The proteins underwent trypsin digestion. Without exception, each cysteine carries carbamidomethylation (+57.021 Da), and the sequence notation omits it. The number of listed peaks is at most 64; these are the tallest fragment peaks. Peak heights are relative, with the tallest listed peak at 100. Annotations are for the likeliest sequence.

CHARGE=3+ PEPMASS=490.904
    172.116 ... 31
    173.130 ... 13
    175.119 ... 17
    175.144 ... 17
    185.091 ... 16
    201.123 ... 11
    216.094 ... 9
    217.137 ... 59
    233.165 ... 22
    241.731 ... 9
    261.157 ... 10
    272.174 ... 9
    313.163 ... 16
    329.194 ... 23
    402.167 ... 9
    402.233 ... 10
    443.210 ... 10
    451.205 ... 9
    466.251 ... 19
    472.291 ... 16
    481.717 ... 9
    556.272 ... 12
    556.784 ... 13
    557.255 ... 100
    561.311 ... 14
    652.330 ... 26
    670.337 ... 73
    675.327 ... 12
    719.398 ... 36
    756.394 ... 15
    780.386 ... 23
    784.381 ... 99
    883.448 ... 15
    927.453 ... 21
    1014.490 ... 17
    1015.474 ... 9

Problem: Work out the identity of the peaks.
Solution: 175.119 y1+ +R, 272.174 y2+ +P, 329.194 y3+ +G, 466.251 y4+ +H, 652.330 y5+ +W, 780.386 y6+ +Q, 927.453 y7+ +F, 1014.490 y8+ +S, 556.272 y9++ +P, 670.337 y11++ +ID, 217.137 a2+

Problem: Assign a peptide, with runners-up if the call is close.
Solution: MIDPSFQWHGPR
Chance of being right: 99%
Other possibilities: none

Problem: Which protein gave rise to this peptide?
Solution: Zona pellucida binding protein (M3Z389, Mustela putorius), residues 448 to 459; it is shared, with other genes numbering 1.